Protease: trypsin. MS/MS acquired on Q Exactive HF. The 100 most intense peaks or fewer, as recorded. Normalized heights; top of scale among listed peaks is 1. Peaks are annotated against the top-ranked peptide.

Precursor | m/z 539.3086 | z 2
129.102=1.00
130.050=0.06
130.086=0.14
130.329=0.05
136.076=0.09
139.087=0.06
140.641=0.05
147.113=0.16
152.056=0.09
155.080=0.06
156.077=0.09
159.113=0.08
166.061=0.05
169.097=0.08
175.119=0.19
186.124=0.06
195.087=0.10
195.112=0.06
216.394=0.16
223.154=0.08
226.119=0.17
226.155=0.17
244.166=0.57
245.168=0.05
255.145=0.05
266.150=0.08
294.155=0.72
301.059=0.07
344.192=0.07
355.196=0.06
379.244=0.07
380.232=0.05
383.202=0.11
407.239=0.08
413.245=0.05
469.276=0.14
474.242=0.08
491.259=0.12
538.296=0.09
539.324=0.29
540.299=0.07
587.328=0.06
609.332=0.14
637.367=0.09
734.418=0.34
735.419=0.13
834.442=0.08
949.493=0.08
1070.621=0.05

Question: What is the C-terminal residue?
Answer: Lysine, K.

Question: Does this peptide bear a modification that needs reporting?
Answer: Modifications to report: none.

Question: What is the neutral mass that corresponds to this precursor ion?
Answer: It comes to 1076.603 Da, via (m/z − 1.00728) × 2.

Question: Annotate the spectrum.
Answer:
129.102 → y1-H2O
244.166 → y2
734.418 → y7
226.155 → y2-H2O
147.113 → y1
469.276 → y4
609.332 → b7
130.086 → y1-NH3
735.419 → y7 13C
491.259 → PPAPQ internal
637.367 → y6
834.442 → b9
266.150 → APP internal
169.097 → b2-NH3
344.192 → b4
355.196 → y3-NH3
186.124 → b2
245.168 → y2 13C
255.145 → b3-H2O

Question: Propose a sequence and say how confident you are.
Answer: KGSAPPAPQPK
Estimated confidence: 99%
Alternative assignments: n/a

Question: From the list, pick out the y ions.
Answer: y1, y2, y4, y6 and y7.